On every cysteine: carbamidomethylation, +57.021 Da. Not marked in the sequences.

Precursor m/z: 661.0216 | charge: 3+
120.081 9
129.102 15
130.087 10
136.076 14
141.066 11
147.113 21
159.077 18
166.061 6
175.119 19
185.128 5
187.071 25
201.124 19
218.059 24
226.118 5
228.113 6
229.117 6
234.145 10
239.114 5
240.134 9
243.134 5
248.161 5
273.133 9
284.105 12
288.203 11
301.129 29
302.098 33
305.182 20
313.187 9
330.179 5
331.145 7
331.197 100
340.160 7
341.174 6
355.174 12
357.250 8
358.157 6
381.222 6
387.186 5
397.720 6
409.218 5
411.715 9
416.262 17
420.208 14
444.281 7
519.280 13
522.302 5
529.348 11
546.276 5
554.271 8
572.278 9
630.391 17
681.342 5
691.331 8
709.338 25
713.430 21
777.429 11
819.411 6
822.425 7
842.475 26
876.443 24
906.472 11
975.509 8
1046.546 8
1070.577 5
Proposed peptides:
  YHGITHLLAVGGGSVVDGTK | 0.99
Calculated monoisotopic mass: 1980.0429 Da; Bonds covered: 13 of 19; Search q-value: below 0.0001; Protein match: Iron-containing alcohol dehydrogenase (PMI0025, B4F2Z3); Residues: 83-102
Interpreted peaks:
120.081 9 ?
129.102 15 y1-H2O
130.087 10 y1-NH3
136.076 14 immonium Y
141.066 11 ?
147.113 21 y1
159.077 18 ?
166.061 6 ?
175.119 19 ?
185.128 5 ?
187.071 25 ?
201.124 19 ?
218.059 24 ?
226.118 5 ?
228.113 6 ?
229.117 6 ?
234.145 10 ?
239.114 5 ?
240.134 9 ?
243.134 5 ?
248.161 5 y2
273.133 9 a2
284.105 12 ?
288.203 11 ?
301.129 29 b2
302.098 33 ?
305.182 20 y3
313.187 9 ?
330.179 5 ?
331.145 7 ?
331.197 100 ?
340.160 7 ?
341.174 6 ?
355.174 12 b6++
357.250 8 ?
358.157 6 ?
381.222 6 ?
387.186 5 ?
397.720 6 ?
409.218 5 HGIT internal
411.715 9 b7++
416.262 17 ?
420.208 14 y4
444.281 7 ?
519.280 13 y5
522.302 5 ?
529.348 11 ?
546.276 5 ?
554.271 8 b5-H2O
572.278 9 b5
630.391 17 ?
681.342 5 a6
691.331 8 b6-H2O
709.338 25 b6
713.430 21 ?
777.429 11 ?
819.411 6 y9
822.425 7 b7
842.475 26 ?
876.443 24 y10
906.472 11 ?
975.509 8 y11
1046.546 8 y12
1070.577 5 ?
Probable second peptide in the scan: GEDLEM(+15.99)TIQLR (2+), giving y1 = 175.119, b2 = 187.071, y2 = 288.203, b3 = 302.098, y3 = 416.262, y4 = 529.348, y5 = 630.391, y6 = 777.429, y7 = 906.472

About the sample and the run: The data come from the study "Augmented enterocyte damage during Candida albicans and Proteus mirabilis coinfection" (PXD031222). The study's record names Candida albicans and Proteus mirabilis HI4320. Protease for the digest: trypsin. The instrument in this experiment was Q Exactive HF.